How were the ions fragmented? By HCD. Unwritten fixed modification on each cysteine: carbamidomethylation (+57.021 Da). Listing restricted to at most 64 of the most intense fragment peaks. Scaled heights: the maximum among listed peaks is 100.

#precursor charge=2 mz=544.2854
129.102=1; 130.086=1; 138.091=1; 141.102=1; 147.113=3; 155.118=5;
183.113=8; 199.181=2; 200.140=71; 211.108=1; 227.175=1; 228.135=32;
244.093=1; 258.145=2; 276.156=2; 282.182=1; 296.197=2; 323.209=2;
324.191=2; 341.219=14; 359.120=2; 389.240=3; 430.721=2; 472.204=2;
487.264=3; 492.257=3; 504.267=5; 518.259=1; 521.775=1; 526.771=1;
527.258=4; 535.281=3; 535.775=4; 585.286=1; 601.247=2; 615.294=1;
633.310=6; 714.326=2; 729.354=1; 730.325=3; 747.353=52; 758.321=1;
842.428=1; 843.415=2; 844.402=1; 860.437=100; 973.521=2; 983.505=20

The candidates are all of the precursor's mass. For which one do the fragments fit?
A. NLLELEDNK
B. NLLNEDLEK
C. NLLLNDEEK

B
A count of matched b and y ions gives 8 for A, 12 for B and 9 for C.

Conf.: confident, 99%
Peak labels:
147.113 y1
276.156 y2
389.240 y3
504.267 y4
633.310 y5
747.353 y6
860.437 y7
430.721 y7 2+
973.521 y8
487.264 y8 2+
228.135 b2
341.219 b3
129.102 y1-H2O
130.086 y1-NH3
258.145 y2-H2O
615.294 y5-H2O
730.325 y6-NH3
842.428 y7-H2O
843.415 y7-NH3
211.108 b2-NH3
323.209 b3-H2O
324.191 b3-NH3
200.140 a2
535.281 precursor-H2O 2+
535.775 precursor-NH3 2+
199.181 internal LL-CO
227.175 internal LL
244.093 internal NE
359.120 internal NED
472.204 internal LNED